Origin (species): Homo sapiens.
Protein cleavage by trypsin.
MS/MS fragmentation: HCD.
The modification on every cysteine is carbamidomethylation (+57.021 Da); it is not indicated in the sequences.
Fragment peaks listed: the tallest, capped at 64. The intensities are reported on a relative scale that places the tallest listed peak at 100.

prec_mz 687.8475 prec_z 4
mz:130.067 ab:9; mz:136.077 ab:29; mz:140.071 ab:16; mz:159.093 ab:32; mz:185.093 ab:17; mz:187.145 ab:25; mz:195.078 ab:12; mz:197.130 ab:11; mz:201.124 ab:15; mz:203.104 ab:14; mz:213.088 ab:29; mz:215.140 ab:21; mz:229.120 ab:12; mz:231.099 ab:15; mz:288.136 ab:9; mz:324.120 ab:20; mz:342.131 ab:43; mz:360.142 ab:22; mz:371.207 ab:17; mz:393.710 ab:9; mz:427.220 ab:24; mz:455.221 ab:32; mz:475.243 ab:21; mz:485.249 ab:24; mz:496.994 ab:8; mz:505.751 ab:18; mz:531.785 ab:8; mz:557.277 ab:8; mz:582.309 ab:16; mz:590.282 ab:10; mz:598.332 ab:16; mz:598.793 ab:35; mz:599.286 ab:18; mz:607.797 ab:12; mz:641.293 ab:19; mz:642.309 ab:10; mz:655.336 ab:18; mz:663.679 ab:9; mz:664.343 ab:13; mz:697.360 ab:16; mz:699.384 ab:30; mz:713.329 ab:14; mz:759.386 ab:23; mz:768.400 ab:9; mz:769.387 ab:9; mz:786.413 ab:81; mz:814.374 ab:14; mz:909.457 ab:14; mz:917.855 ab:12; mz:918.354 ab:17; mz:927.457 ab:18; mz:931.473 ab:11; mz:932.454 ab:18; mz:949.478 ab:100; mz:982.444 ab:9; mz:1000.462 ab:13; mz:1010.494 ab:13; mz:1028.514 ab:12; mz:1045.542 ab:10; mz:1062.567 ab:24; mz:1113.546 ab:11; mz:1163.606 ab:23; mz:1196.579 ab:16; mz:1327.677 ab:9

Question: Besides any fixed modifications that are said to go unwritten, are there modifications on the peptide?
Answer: No reportable modification.

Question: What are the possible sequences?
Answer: ETEIWTPRENDTITIYSTINHSK, probability 99%

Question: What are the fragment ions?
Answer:
  136.077 Y immonium
  159.093 W immonium
  187.145 TI-CO internal
  197.130 TI-H2O internal
  203.104 a2
  213.088 b2-H2O
  215.140 TI internal
  231.099 b2
  288.136 WT internal
  342.131 b3-H2O
  360.142 b3
  371.207 y3
  393.710 y7^2
  455.221 b4-H2O
  475.243 y8^2
  485.249 y4
  531.785 y9^2
  582.309 y10^2
  598.332 y5
  641.293 b5-H2O
  663.679 y17^3
  697.360 y18^3
  699.384 y6
  713.329 PRENDT internal
  759.386 y19^3
  768.400 y7-H2O
  769.387 y7-NH3
  786.413 y7
  931.473 y8-H2O
  932.454 y8-NH3
  949.478 y8
  1045.542 y18^2
  1062.567 y9
  1163.606 y10

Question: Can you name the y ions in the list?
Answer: y3, y4, y5, y6, y7, y8, y9, y10, y17, y18 and y19.

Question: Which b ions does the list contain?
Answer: b2 and b3.

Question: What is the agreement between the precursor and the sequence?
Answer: Calc. m/z 687.8423, error +7.5 ppm.